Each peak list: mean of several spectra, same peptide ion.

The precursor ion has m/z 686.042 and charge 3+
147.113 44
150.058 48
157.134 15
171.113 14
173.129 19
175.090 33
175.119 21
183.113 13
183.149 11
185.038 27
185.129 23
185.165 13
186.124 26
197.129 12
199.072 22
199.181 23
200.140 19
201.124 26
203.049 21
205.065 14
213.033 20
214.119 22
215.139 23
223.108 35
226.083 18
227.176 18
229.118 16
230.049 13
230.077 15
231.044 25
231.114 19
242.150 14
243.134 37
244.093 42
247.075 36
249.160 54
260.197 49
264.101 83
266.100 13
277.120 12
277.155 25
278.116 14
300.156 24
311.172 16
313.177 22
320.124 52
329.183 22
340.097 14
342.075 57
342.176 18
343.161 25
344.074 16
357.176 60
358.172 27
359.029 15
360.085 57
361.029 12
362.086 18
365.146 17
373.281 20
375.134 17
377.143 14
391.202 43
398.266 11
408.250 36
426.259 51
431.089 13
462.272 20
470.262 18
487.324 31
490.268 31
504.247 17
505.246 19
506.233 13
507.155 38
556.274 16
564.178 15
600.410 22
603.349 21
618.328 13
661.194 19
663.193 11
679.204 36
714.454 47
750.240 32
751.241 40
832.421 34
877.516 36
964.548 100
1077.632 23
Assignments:
ion	m/z
y1	147.113
y2	260.197
y3	373.281
y4	487.324
y5	600.410
y6	714.454
y7	877.516
y8	964.548
y9	1077.632
b2	277.155
b3	391.202
b4	490.268
b5	603.349
b7	832.421
a2	249.160
a4	462.272
int(NIN)	342.176
int(LND)	343.161
int(SYN)	365.146
int(NDF)	377.143
int(YNIN)	505.246
Leading candidate: YLNVLNDFLSYNINIIK
Confidence in the match: 99%
Alternative assignments: none
Modified residues: none
Calculated monoisotopic mass: 2055.1041 Da
Explained intensity: 29%
Species: Escherichia coli

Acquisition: Sample from Escherichia coli. Fragmentation method: HCD.